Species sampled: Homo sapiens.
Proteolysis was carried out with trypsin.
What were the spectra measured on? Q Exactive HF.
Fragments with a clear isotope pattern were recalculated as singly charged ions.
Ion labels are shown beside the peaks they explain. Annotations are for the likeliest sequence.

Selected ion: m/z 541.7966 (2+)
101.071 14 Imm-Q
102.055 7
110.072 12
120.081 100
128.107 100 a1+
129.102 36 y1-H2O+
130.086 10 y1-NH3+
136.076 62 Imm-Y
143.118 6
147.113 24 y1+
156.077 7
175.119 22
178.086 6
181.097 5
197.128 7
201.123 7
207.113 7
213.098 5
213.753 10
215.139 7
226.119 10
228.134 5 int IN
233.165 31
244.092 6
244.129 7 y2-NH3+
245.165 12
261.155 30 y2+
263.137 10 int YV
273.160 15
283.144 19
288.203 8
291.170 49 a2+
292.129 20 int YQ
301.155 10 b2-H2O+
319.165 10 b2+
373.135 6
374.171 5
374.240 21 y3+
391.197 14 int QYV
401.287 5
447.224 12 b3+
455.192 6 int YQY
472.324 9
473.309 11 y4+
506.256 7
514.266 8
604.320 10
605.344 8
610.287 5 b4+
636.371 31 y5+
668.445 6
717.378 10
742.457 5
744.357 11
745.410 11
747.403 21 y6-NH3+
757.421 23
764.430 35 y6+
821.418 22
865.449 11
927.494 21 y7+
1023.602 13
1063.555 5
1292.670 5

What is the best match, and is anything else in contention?
[Acetyl]-IYQYVINK, fairly high

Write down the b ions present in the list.
b2, b3 and b4.

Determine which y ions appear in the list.
y1, y2, y3, y4, y5, y6 and y7.

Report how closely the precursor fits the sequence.
The calculated m/z is 541.7977, so the error is -2.0 ppm.